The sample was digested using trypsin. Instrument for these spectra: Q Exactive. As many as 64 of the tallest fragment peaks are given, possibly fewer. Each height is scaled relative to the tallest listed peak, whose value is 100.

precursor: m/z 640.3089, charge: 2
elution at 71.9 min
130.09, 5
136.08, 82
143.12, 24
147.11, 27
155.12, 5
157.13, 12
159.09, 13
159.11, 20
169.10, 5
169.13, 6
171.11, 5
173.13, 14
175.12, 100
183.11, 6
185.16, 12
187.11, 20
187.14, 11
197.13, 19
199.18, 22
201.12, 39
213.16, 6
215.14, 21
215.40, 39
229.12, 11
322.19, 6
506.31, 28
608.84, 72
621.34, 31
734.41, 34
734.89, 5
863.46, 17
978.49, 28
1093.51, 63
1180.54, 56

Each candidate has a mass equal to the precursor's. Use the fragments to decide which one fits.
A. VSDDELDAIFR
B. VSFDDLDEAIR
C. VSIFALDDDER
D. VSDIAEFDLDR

Candidate A: VSDDELDAIFR. b and y ion matches: 10 for A, 4 for B, 4 for C and 5 for D.

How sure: 90%
Ion assignments: 175.12 y1, 1093.51 y9, 1180.54 y10, 201.12 internal LD-28, 734.41 y6, 621.34 y5, 978.49 y8, 506.31 y4, 159.11 a2, 187.11 b2, 863.46 y7, 229.12 internal LD, 322.19 y2, 169.10 b2-18